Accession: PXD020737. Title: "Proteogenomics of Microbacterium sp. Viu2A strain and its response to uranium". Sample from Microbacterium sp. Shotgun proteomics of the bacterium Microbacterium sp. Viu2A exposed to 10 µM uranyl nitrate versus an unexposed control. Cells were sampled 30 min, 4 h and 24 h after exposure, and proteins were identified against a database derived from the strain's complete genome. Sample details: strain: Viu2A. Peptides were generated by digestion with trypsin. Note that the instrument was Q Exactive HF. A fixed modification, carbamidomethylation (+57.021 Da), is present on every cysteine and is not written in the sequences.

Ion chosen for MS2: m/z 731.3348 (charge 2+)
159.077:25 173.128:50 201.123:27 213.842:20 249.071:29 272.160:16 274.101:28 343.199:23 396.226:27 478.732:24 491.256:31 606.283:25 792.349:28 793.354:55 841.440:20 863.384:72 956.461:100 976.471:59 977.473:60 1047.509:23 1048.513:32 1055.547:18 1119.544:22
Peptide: HRASELFDVSADD (0.90)
Molecular formula: C61H92N18O24
Calculated monoisotopic mass: 1460.6532 Da
Mass error: +1.3 ppm
Bond coverage: 4 of 12
Residues whose order the peaks leave open: H1-F7, S10-A11
What each peak is: 249.071 = y2+ | 478.732 = b8++ | 841.440 = b7+ | 863.384 = y8-H2O+ | 956.461 = b8+ | 1055.547 = b9+
Looks chimeric with: SLAAAALAADDASSAR (2+), giving 201.123 = b2+ | 272.160 = b3+ | 343.199 = b4+ | 491.256 = y5+ | 606.283 = y6+ | 792.349 = y8+ | 976.471 = y10+ | 1047.509 = y11+